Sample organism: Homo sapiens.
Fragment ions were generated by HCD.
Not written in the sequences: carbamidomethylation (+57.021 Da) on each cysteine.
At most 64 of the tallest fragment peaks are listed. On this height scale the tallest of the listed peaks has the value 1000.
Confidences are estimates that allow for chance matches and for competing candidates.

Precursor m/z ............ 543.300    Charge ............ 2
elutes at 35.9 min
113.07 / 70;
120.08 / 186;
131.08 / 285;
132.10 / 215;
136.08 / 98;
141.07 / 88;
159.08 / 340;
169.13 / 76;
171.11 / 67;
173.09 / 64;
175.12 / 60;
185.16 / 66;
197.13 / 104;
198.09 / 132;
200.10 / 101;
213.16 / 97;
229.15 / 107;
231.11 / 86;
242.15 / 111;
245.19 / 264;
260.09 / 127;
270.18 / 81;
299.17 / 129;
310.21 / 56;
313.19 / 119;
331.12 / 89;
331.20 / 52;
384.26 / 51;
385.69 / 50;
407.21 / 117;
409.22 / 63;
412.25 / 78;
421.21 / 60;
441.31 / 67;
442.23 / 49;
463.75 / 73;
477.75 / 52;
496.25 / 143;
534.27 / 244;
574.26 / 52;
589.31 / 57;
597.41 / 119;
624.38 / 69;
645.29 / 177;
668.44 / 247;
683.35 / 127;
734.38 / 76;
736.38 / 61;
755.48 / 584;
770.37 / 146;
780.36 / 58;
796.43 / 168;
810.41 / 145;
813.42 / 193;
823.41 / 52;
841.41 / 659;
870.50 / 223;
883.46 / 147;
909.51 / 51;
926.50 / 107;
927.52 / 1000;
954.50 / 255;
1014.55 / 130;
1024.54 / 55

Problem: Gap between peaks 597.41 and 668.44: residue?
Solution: Gap of 71.03 observed, consistent with residue mass 71.04 for alanine (A).

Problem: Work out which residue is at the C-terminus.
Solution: It is leucine or isoleucine (L/I).

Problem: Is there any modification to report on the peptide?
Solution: No modifications to list.

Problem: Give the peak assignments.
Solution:
mz,ion
132.10,y1
245.19,y2
441.31,y4
597.41,y5
668.44,y6
755.48,y7
870.50,y8
927.52,y9
1014.55,y10
159.08,b2
331.12,b4
645.29,b7
841.41,b9
421.21,b9²⁺
954.50,b10
477.75,b10²⁺
909.51,y9-H2O
141.07,b2-H2O
198.09,b3-H2O
823.41,b9-H2O
131.08,a2
813.42,a9
926.50,a10
169.13,int PV-CO
185.16,int VL-CO
197.13,int PV
213.16,int VL
260.09,int SGD
310.21,int PVL

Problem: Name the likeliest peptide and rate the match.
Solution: ASGDSARPVLL
How sure: 99%

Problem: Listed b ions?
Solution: b2, b4, b7, b9 and b10.

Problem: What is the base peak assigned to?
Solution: m/z 927.52 represents y9, namely the last 9 residues (GDSARPVLL), charge 1+.

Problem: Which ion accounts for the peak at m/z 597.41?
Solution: m/z 597.41 represents y5, namely the last 5 residues (RPVLL), charge 1+.

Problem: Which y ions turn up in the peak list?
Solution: y1, y2, y4, y5, y6, y7, y8, y9 and y10.